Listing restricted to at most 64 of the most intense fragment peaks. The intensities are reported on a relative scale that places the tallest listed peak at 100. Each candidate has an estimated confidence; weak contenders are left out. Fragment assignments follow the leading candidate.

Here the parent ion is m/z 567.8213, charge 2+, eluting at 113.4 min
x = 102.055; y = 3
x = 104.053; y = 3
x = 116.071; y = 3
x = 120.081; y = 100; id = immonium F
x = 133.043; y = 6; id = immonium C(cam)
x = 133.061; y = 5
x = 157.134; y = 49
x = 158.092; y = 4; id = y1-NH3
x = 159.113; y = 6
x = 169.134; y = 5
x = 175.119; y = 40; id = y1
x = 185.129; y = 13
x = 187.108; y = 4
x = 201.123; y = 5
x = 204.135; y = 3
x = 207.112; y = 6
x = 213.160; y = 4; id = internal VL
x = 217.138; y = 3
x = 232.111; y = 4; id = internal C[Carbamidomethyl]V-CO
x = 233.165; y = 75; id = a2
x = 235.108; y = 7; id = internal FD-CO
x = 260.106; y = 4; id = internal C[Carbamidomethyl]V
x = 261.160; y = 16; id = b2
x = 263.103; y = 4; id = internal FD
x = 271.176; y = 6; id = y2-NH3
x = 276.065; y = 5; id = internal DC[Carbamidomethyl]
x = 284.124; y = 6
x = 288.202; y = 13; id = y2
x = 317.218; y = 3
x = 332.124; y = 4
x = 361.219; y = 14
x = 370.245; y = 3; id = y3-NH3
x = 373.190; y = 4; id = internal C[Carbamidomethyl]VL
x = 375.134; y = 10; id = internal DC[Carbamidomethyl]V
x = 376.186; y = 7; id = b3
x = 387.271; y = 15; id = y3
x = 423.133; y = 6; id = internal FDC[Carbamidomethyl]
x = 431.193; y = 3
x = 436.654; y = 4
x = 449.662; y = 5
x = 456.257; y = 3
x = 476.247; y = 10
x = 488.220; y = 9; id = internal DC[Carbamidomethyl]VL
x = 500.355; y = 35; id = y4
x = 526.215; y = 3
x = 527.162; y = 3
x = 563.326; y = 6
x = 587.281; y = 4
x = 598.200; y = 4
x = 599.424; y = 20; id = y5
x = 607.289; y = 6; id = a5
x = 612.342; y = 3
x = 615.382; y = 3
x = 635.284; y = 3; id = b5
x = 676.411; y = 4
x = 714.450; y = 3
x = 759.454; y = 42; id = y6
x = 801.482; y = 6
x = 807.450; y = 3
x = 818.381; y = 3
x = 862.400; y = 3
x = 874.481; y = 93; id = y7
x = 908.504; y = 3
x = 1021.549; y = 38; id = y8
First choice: IFDC[Carbamidomethyl]VLVLR
Chance of being right: 99%
Close rivals: none in contention
Explained intensity: 73% | Backbone bonds with an ion: 8 of 8 | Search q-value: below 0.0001 | Residues whose order the peaks leave open: none

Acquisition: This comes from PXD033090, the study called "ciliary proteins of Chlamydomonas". The sample was obtained from Chlamydomonas reinhardtii. The sample: strain: 21gr (CC-1690, mt+); genotype: wild type; material: cilia. Proteins were digested with trypsin. Setup: Q Exactive HF, HCD.